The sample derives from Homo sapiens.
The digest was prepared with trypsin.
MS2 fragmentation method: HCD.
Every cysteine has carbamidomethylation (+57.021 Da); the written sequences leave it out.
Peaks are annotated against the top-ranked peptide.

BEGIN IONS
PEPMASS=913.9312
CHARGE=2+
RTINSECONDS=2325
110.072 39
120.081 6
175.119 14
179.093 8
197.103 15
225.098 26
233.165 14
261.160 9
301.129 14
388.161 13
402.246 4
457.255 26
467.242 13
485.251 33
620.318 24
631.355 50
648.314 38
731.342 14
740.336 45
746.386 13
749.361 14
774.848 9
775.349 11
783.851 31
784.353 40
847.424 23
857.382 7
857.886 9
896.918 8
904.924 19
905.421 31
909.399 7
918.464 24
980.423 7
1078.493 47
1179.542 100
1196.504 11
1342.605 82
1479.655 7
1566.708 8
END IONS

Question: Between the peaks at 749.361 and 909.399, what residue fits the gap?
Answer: The gap equals 160.038 and corresponds to cysteine (C) with carbamidomethylation, which has a residue mass of 160.031.

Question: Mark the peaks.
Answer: 175.119 y1 +R, 402.246 y3 +NI, 631.355 y5 +TQ, 746.386 y6 +D, 847.424 y7 +T, 918.464 y8 +A, 1078.493 y9 +C, 1179.542 y10 +T, 1342.605 y11 +Y, 1479.655 y12 +H, 740.336 y12²⁺, 1566.708 y13 +S, 783.851 y13²⁺, 857.382 y14²⁺ +F, 261.160 b2 +LF, 485.251 b4 +SH, 648.314 b5 +Y, 749.361 b6 +T, 909.399 b7 +C, 980.423 b8 +A, 1196.504 b10 +TD, 774.848 y13-H2O²⁺, 467.242 b4-H2O, 233.165 a2, 457.255 a4, 620.318 a5, 904.924 p-H2O²⁺, 905.421 p-NH3²⁺, 197.103 int SH-CO, 225.098 int SH, 301.129 int HY, 388.161 int SHY, 110.072 imm H, 120.081 imm F, 775.349 y13-H2O²⁺ iso1, 784.353 y13²⁺ iso1, 857.886 y14²⁺ iso1

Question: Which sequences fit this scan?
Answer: LFSHYTCATDTQNIR
Confidence in the match: high, 99%